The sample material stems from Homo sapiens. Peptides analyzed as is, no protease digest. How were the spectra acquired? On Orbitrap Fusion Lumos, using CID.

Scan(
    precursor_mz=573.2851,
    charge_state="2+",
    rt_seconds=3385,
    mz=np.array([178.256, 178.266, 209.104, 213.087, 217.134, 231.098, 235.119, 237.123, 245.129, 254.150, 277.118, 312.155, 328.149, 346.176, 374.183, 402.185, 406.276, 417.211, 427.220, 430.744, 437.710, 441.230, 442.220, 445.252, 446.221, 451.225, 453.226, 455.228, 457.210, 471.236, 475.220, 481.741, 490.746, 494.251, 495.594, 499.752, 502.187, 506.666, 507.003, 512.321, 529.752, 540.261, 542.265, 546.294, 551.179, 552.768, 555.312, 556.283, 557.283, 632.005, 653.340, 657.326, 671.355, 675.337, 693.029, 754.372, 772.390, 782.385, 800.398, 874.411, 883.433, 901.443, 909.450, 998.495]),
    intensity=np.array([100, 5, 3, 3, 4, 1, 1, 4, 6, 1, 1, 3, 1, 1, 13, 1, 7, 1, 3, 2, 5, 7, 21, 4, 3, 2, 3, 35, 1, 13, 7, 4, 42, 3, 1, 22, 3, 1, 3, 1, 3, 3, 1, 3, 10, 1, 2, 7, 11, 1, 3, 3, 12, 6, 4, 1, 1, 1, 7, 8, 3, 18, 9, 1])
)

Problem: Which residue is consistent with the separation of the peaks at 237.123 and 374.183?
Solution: That is a gap of 137.060, so it matches histidine (H) (residue mass 137.059).

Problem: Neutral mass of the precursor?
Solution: 1144.556 Da, from (m/z − 1.00728) × 2.

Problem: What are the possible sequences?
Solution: FPTEVTPHAF - almost certain, 99%

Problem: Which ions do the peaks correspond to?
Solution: b(9) 2+ = 490.746 | b(8) 2+ = 455.228 | y(9) 2+ = 499.752 | y(8)-H2O 2+ = 442.220 | y(8) = 901.443 | y(4) = 471.236 | y(3) = 374.183 | y(6) = 671.355 | b(8) = 909.450 | y(7) = 800.398 | b(4) = 475.220 | b(5)-H2O = 556.283 | b(6) = 675.337 | b(2) = 245.129 | y(2) = 237.123 | a(2) = 217.134 | b(9)-H2O 2+ = 481.741 | int. HA = 209.104 | y(4)-H2O = 453.226 | y(8)-H2O = 883.433 | b(8)-H2O 2+ = 446.221 | b(6)-H2O = 657.326 | int. PTEV = 427.220 | y(6)-H2O = 653.340 | int. TE-H2O = 213.087 | y(8) 2+ = 451.225 | b(4)-H2O = 457.210 | b(7) = 772.390 | int. PTE = 328.149 | int. TE = 231.098 | int. PH = 235.119 | y(9) = 998.495 | b(3) = 346.176 | b(7)-H2O = 754.372 | y(7)-H2O = 782.385

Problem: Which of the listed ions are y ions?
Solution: y2, y3, y4, y6, y7, y8 and y9.

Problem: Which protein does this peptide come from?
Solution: Receptor-type tyrosine-protein phosphatase zeta (PTPRZ1, P23471), residues 719 to 728.